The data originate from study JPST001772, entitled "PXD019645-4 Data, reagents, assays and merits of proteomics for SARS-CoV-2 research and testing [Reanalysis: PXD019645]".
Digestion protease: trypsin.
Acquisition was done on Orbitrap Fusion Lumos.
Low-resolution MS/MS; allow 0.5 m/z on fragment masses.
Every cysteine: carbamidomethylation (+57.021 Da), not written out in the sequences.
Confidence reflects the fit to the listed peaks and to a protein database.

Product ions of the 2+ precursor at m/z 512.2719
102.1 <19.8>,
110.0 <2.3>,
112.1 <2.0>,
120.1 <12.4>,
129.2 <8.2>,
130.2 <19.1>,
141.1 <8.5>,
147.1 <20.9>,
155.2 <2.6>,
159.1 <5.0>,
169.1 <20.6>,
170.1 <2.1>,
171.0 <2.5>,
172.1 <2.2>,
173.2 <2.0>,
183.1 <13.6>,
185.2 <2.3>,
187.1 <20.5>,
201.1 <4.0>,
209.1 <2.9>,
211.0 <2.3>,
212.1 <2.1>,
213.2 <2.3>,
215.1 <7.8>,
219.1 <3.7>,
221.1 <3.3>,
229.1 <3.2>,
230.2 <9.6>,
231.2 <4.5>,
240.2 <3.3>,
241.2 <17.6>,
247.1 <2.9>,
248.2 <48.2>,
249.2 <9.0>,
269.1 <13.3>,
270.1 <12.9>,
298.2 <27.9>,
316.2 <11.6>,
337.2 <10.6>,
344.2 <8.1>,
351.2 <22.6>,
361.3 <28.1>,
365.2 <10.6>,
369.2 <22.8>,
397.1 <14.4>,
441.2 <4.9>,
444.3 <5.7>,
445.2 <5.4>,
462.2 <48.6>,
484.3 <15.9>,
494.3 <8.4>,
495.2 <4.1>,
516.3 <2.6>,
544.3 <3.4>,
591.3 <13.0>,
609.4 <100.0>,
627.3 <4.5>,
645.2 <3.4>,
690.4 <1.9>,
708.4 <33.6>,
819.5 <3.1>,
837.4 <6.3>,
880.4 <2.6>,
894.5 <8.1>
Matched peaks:
  609.4 y5
  462.2 y4
  248.2 y2
  708.4 y6
  361.3 y3
  298.2 b3-18
  147.1 y1
  169.1 b2-18
  187.1 b2
  102.1 a1
  130.2 y1-17
  397.1 b4-18
  591.3 y5-18
  120.1 immonium F
  316.2 b3
  230.2 y2-18
  129.2 y1-18
  344.2 y3-17
  894.5 y8
  444.3 y4-18
  159.1 a2
  645.2 b6-18
  544.3 b5-18
  819.5 y7-18
  690.4 y6-18
Proposed peptide: EGEVFTLTK
Probability: 0.99
PTMs: none; Formula: C46H74N10O16; Theoretical neutral mass: 1022.5284 Da; Precursor error: +0.8 ppm; Intensity explained: 66%; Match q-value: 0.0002; Precursor neutral mass: 1022.529 Da; Order not shown by the fragments: none